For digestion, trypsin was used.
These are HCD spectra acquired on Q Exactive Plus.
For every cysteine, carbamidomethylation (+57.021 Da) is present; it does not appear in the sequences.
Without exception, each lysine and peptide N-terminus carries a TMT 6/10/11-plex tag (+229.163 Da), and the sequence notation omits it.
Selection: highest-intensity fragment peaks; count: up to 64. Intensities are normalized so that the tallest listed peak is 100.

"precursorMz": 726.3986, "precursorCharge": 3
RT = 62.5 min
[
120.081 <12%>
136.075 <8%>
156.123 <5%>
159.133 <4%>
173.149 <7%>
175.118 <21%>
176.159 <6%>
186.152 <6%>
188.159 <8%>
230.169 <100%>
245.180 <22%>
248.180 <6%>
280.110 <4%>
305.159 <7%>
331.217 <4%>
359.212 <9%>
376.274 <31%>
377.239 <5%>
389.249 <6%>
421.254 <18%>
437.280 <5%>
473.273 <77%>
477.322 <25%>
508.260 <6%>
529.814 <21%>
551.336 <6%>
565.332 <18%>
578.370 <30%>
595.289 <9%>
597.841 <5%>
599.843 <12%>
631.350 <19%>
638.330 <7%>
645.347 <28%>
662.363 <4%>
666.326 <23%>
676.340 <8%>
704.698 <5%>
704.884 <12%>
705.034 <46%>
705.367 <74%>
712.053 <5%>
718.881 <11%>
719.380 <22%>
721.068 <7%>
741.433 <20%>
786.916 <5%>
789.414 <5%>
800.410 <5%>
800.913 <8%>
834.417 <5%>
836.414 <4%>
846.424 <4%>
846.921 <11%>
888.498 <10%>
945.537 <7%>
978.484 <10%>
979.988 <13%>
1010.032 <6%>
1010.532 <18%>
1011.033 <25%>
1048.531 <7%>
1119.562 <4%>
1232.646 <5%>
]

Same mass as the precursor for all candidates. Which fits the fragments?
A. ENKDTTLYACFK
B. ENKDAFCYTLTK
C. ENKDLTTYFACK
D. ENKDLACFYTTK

Candidate D, ENKDLACFYTTK. Per candidate, the matched b and y ions number 5 for A, 6 for B, 7 for C and 16 for D.

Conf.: 0.99
Peak annotations: 230.169 = tag ion; 473.273 = b4²⁺; 376.274 = y1; 578.370 = y3; 645.347 = b7²⁺; 477.322 = y2; 529.814 = b5²⁺; 741.433 = y4; 565.332 = b6²⁺; 120.081 = F immonium; 718.881 = b8²⁺; 888.498 = y5; 359.212 = b1; 136.075 = Y immonium; 800.913 = b9²⁺ 13C; 1048.531 = y6; 945.537 = b4; 800.410 = b9²⁺; 1232.646 = y8; 331.217 = a1; 1119.562 = y7